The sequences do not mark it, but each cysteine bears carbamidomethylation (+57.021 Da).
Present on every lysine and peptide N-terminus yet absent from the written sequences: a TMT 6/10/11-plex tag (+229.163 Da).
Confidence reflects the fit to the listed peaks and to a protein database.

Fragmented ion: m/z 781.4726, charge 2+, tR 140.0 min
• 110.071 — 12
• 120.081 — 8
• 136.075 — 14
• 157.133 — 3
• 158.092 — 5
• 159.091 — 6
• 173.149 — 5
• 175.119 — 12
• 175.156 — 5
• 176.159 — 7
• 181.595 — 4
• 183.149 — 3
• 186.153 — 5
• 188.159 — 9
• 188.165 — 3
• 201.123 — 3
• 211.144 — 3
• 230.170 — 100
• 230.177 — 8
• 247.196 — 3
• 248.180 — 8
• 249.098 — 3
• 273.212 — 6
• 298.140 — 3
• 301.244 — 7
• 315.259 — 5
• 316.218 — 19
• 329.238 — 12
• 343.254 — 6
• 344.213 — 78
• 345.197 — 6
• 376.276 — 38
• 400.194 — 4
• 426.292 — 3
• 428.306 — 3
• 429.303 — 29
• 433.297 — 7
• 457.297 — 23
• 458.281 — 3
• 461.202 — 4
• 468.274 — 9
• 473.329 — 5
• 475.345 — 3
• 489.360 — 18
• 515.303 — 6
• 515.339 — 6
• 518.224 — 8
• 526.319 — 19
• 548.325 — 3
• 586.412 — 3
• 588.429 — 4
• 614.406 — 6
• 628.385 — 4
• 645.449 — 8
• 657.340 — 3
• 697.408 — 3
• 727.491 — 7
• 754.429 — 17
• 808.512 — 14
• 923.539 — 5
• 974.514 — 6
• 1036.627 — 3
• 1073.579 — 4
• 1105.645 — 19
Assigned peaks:
y1	376.276
y2	489.360
y3	588.429
y4	645.449
y5	808.512
y6	923.539
y7	1036.627
y8	1105.645
b1	344.213
b2	457.297
b3	526.319
b5	754.429
b7	974.514
b8	1073.579
a1	316.218
a2	429.303
int(S(-h2o)LD)	298.140
int(S(-h2o)LDY)	461.202
immonium Y	136.075
cleaved tag	230.170
Best candidate: NLS(-h2o)LDYGVLK
Posterior probability: 0.90
Theoretical neutral mass: 1560.9281 Da | Precursor neutral mass: 1560.931 Da | Residues the ladder does not order: none

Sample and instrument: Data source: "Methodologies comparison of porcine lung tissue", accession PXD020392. Material from Sus scrofa domesticus was analysed. Conditions of this sample: material: lung tissue; tmt mix: control and hydrogen sulfide inhalation lung samples; fraction: fraction 4. Enzyme used for proteolysis: trypsin. Recorded with HCD fragmentation (instrument: Orbitrap Fusion Lumos).